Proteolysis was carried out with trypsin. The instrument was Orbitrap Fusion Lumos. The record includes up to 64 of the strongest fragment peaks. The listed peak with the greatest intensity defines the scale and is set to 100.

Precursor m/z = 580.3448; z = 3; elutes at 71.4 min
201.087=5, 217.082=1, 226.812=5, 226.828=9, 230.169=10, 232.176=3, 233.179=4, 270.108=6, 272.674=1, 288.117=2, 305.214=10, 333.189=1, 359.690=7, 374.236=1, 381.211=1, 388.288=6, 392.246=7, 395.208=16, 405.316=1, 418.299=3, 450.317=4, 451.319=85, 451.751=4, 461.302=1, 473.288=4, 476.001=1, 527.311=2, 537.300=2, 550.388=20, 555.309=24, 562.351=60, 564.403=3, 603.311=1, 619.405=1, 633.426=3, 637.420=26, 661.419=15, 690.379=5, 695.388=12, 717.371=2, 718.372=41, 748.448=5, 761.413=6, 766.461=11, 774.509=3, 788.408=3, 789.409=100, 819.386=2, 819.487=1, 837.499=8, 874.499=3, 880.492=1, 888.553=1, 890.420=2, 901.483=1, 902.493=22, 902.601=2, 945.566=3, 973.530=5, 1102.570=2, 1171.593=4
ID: [TMTpro]-LSGVLNGVDEK[TMTpro]
Conf.: very high, 99%
Modified residues: a TMTpro tag on the N-terminus and a TMTpro tag on K11
Chemical formula: C64[13C]14H133N15[15N]4O24
Monoisotopic mass: 1738.0122 Da
Error: +0.2 ppm
Intensity explained: 32%
Observed mass: 1738.013 Da
Fragment ions:
whole tag 305.214
b1 418.299
y1 451.319
b3 562.351
a4 633.426
b4 661.419
y3 695.388
b5 774.509
b6 888.553
b7 945.566
Probable co-eluting peptide: [TMTpro]-SYYALAESVK[TMTpro] (3+), giving y2 550.388, b2 555.309, y3 637.420, b3 718.372, y4 766.461, b4 789.409, y5 837.499, b5 902.493, b6 973.530, b7 1102.570